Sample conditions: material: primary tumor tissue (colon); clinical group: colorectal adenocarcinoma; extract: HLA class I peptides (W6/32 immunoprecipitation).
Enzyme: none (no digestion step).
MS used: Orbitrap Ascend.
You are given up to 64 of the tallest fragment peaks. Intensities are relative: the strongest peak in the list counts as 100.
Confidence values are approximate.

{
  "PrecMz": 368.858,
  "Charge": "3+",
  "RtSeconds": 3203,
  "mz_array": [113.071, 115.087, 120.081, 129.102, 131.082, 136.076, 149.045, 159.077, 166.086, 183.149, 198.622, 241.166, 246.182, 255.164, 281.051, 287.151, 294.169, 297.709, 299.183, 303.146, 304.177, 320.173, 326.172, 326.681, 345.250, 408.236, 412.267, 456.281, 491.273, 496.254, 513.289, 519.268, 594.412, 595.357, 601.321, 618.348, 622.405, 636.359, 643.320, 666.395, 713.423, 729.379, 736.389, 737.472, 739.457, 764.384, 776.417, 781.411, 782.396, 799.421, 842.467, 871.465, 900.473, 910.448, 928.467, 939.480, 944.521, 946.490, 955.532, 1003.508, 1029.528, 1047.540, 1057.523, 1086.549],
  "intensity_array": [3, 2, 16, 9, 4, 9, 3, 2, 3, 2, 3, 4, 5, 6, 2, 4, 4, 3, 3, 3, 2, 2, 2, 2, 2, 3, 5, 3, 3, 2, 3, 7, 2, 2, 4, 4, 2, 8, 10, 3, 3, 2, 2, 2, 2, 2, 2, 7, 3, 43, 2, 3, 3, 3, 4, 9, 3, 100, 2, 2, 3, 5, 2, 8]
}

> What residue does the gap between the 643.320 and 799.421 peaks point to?
gap=156.101; residue=arginine (R); residue mass=156.101

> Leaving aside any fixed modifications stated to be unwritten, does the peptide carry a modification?
No.

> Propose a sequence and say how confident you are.
1) GTFRGTRYF | 99%

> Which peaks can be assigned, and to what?
mz,ion
120.08,F immonium
131.08,a2
136.08,Y immonium
159.08,b2
166.09,y1
304.18,internal FR
320.17,internal RY
491.27,a5
519.27,b5
643.32,y5
776.42,b7
781.41,y6-H2O
782.40,y6-NH3
799.42,y6
939.48,b8
946.49,y7
1029.53,y8-H2O
1047.54,y8

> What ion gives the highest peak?
At m/z 946.490: y7, corresponding to the last 7 residues (FRGTRYF), charge 1+.